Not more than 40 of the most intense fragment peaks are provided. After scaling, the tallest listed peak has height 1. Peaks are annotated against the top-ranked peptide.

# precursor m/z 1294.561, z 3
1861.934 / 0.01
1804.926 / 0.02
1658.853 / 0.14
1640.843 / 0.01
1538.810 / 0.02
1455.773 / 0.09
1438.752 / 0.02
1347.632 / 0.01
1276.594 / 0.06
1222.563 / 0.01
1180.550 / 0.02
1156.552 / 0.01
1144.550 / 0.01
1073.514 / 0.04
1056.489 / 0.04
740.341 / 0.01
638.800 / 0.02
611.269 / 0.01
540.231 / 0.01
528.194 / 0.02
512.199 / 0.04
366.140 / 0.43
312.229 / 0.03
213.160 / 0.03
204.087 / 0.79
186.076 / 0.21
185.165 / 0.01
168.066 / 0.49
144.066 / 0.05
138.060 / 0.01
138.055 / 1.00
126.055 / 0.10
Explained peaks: 138.055 = oxonium HexNAc fragment, 144.066 = oxonium HexNAc fragment, 168.066 = oxonium HexNAc-2H2O, 185.165 = a2, 186.076 = oxonium HexNAc-H2O, 204.087 = oxonium HexNAc, 213.160 = b2, 312.229 = b3, 366.140 = oxonium HexHexNAc, 512.199 = oxonium HexHexNAcFuc, 528.194 = oxonium Hex2HexNAc, 540.231 = PPSEE internal, 611.269 = PPSEEA internal, 1056.489 = y10-NH3, 1073.514 = y10, 1144.550 = y11, 1455.773 = Y0, 1658.853 = Y1, 1804.926 = Y1+Fuc, 1861.934 = Y2
Best match: VLVAPPSEEANTTK with an N-glycan of about 2426 Da, composition not settled
Estimated probability: 0.90
Not ruled out: none
Measured neutral mass: 3880.661 Da

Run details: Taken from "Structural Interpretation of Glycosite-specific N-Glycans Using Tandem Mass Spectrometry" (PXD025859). Experimental condition: organism: Mus musculus; material: brain; treatment: untreated; extract: C18 desalting, MAX then HILIC glycopeptide enrichment. Protein digestion was performed with trypsin. Mass spectrometer Orbitrap Fusion Lumos, fragmentation HCD.